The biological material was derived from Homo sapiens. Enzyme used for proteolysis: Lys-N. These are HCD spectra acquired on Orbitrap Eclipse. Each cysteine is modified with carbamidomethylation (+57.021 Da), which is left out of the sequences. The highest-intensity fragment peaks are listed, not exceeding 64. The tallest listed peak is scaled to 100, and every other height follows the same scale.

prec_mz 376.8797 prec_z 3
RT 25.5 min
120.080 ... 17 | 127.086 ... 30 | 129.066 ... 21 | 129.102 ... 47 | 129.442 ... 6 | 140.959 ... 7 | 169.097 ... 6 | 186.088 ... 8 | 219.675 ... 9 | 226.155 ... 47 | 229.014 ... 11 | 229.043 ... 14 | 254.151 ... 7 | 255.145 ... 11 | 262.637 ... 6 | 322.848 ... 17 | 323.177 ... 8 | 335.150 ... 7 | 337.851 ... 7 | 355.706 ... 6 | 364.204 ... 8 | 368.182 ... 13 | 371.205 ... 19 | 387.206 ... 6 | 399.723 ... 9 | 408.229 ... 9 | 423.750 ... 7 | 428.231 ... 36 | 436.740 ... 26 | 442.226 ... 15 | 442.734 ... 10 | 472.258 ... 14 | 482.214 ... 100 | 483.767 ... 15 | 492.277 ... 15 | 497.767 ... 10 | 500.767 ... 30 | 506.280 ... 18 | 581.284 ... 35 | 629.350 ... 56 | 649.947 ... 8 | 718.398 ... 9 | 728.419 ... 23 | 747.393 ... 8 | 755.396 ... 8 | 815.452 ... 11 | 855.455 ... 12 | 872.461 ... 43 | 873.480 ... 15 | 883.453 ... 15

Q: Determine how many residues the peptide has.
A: The peptide has 11 residues.

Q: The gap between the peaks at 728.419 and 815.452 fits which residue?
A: The peaks are 87.033 apart, matching serine (S) with residue mass 87.032.

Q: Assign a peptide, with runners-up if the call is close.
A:
1. KGAGSVFRAHV (99%)

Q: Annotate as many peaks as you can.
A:
m/z 120.080: b3-H2O^2
m/z 169.097: b2-NH3
m/z 186.088: internal GAG
m/z 255.145: y2
m/z 371.205: p-NH3^3
m/z 408.229: y7^2
m/z 428.231: y8-NH3^2
m/z 436.740: y8^2
m/z 472.258: y9^2
m/z 497.767: b10-NH3^2
m/z 500.767: y10^2
m/z 506.280: b10^2
m/z 629.350: y5
m/z 728.419: y6
m/z 815.452: y7

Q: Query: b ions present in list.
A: b10.

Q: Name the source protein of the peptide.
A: Large ribosomal subunit protein uL2 (RPL8, P62917), residues 10 to 20.